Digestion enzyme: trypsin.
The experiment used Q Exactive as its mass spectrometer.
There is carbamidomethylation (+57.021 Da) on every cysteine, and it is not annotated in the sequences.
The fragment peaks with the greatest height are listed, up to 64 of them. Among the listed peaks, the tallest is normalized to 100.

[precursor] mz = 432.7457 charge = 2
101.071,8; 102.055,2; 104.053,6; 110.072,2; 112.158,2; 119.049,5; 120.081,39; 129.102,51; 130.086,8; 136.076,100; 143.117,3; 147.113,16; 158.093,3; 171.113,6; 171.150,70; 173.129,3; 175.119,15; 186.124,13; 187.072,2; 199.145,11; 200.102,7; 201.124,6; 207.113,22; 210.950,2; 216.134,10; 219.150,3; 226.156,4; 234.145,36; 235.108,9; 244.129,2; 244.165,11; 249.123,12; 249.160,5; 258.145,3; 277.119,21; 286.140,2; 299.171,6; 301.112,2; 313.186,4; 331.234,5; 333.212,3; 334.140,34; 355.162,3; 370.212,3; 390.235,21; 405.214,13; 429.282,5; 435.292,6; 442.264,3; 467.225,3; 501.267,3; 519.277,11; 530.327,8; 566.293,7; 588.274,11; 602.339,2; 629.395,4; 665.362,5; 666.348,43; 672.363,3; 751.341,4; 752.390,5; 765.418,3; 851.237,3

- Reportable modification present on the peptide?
  No, nothing to report.

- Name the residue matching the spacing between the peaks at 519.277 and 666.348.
  For a gap of 147.071, the match is phenylalanine (F), with residue mass 147.068.

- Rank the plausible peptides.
  VVFEGVSK, 99%

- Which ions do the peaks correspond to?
  imm. E = 102.055; imm. F = 120.081; y(1)-H2O = 129.102; y(1)-NH3 = 130.086; y(1) = 147.113; a(2) = 171.150; b(2) = 199.145; y(2)-H2O = 216.134; y(2) = 234.145; int GVS = 244.129; int EGV = 286.140; y(3) = 333.212; int FEG = 334.140; y(4) = 390.235; y(5)-H2O = 501.267; y(5) = 519.277; y(6) = 666.348; y(7) = 765.418
Looks chimeric with: YAVAQLAK (2+), giving b(2) = 235.108; y(3) = 331.234; b(4) = 405.214; y(5) = 530.327; y(6) = 629.395